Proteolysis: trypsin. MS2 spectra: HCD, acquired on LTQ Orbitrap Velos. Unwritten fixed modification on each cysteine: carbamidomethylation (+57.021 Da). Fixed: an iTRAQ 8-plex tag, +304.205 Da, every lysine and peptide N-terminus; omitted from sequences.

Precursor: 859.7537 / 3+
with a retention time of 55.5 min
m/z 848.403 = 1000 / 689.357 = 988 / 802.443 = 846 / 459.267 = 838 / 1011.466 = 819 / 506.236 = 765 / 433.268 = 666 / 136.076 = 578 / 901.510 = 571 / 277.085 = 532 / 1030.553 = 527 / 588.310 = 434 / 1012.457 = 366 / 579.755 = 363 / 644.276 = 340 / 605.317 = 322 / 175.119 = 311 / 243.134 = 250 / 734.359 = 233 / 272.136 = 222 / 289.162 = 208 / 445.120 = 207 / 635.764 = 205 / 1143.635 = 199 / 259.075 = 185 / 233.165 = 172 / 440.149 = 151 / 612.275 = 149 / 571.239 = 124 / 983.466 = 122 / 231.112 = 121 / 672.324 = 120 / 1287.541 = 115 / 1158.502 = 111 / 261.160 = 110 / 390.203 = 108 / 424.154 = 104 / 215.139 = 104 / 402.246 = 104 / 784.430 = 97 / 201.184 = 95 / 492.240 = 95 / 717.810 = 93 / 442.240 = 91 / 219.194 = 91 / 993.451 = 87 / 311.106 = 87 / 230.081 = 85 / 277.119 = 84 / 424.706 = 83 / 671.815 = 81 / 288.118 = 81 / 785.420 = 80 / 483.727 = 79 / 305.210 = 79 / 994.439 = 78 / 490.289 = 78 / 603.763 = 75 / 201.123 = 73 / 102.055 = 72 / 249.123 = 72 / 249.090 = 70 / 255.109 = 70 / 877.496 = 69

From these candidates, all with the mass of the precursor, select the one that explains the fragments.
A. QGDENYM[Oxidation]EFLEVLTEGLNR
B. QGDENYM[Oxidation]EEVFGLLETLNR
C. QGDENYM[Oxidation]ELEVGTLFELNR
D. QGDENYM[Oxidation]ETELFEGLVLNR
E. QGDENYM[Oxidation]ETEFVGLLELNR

Option A: QGDENYM[Oxidation]EFLEVLTEGLNR.

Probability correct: 0.99
Fragment assignments: 102.055 imm E, 136.076 imm Y, 175.119 y1, 215.139 int. LT, 233.165 int. FL-CO, 243.134 int. LE, 249.090 int. M[Oxidation]E-CO, 249.123 int. EF-CO, 259.075 int. M[Oxidation]E-H2O, 261.160 int. FL, 272.136 y2-NH3, 277.085 int. M[Oxidation]E, 277.119 int. EF, 288.118 int. TEG, 289.162 y2, 305.210 tag ion, 311.106 int. YM[Oxidation], 390.203 int. EFL, 402.246 y3, 424.154 int. M[Oxidation]EF, 433.268 b1, 440.149 int. YM[Oxidation]E, 442.240 y4-NH3, 459.267 y4, 490.289 b2, 588.310 y5, 605.317 b3, 672.324 y6-NH3, 689.357 y6, 734.359 b4, 784.430 y7-H2O, 785.420 y7-NH3, 802.443 y7, 848.403 b5, 901.510 y8, 983.466 a6, 993.451 b6-H2O, 994.439 b6-NH3, 1011.466 b6, 1012.457 b6 M+1, 1030.553 y9, 1143.635 y10, 1158.502 b7, 1287.541 b8